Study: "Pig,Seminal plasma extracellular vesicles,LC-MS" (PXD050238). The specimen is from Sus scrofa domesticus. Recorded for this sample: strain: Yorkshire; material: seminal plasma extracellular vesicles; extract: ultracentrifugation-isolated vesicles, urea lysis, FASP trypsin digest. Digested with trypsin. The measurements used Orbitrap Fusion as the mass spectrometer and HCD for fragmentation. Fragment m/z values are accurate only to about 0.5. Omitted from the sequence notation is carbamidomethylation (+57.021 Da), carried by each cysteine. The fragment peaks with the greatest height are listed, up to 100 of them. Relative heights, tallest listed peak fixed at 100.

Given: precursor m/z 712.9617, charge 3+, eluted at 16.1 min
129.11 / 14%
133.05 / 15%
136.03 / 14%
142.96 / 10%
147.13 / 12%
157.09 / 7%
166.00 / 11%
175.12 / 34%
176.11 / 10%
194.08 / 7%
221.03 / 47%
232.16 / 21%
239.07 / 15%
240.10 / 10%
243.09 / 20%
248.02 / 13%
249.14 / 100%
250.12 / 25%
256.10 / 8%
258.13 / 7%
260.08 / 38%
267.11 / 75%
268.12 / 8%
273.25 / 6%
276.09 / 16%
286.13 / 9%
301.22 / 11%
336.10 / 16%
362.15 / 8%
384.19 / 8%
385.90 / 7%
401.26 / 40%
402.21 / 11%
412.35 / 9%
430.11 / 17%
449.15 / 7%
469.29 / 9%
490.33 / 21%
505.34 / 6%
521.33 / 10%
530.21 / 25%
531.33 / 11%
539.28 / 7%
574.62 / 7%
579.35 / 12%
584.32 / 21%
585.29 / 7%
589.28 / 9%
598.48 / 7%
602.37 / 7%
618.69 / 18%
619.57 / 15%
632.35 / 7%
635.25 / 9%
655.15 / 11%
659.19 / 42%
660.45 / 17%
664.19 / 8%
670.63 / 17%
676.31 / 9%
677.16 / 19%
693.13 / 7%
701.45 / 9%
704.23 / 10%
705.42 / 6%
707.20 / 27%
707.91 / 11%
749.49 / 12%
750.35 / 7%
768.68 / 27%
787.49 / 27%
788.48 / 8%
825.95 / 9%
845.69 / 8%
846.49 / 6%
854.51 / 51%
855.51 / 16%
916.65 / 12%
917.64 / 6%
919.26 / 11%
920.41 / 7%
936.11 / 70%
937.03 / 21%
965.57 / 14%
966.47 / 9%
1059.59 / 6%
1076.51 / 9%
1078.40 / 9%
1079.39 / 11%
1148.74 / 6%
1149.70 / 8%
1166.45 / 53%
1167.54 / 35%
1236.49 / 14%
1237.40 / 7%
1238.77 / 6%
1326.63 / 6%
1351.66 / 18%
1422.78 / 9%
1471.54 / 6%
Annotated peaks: 136.03 = imm Y | 157.09 = y1-H2O+ | 175.12 = y1+ | 239.07 = a2+ | 249.14 = b2-H2O+ | 267.11 = b2+ | 286.13 = y2-H2O+ | 384.19 = y3-NH3+ | 401.26 = y3+ | 430.11 = b3+ | 530.21 = y4+ | 655.15 = b16+++ | 659.19 = y5+ | 707.20 = parent-H2O+++ | 768.68 = y12++ | 787.49 = y6+ | 788.48 = y6+ 13C | 825.95 = y13++ | 854.51 = y14++ | 936.11 = y15++ | 1076.51 = y8+ | 1236.49 = y9+ | 1237.40 = y9+ 13C | 1351.66 = y10+
Potential peptides:
1. EHYGDLADCCEKEEPER, 0.99
Modifications: only the fixed ones; Calculated monoisotopic mass: 2135.8524 Da; Precursor mass error: +5.1 ppm; Matched intensity: 41%; Bonds covered: 12 of 16; Neutral mass: 2135.863 Da; Order taken from the database: E1-H2, L6-A7, C10-E11, P15-E16